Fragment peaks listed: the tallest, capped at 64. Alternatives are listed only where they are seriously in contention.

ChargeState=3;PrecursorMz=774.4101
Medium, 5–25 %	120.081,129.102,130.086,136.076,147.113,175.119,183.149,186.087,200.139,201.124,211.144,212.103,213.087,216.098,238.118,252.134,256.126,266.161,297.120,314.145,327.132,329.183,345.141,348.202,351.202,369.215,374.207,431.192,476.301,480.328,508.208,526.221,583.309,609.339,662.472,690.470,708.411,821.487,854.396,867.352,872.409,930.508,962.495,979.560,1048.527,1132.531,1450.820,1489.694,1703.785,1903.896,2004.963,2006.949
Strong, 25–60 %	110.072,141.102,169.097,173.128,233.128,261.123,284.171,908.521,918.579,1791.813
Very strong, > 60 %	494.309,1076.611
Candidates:
#1 SLQGQQTEPYLPASLVDPLHK (very strong, 99%)
Mods: none; Calculated monoisotopic mass: 2320.2063 Da; Error: +0.9 ppm; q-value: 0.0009; Observed mass: 2320.208 Da; Peptide ends: one end was not made by the enzyme; Order not shown by the fragments: S1-L2, G4-E8, P9-Y10, P18-L19
Fragment assignments: 147.113 (y1), 284.171 (y2), 494.309 (y4), 609.339 (y5), 708.411 (y6), 821.487 (y7), 908.521 (y8), 979.560 (y9), 1076.611 (y10), 201.124 (b2), 329.183 (b3), 872.409 (b8), 1132.531 (b10), 129.102 (y1-H2O), 130.086 (y1-NH3), 266.161 (y2-H2O), 476.301 (y4-H2O), 854.396 (b8-H2O), 173.128 (a2), 141.102 (int PA-CO), 169.097 (int PA), 183.149 (int LP-CO), 186.087 (int QG), 211.144 (int LP), 213.087 (int DP), 233.128 (int PY-CO), 261.123 (int PY), 314.145 (int QGQ), 348.202 (int PLH), 369.215 (int LPAS), 374.207 (int PYL), 583.309 (int PASLVD), 110.072 (imm H), 136.076 (imm Y)

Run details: The study covers Spodoptera frugiperda and Trichoplusia ni. Experimental condition: strain: Sf21; material: cells; extract: tryptic peptides, high pH reversed-phase prefractionated; method: MaxQuant Andromeda peak list, HCD FTMS. Proteins were cut into peptides with trypsin. Charge deconvolution was applied to those fragments whose charge was readable.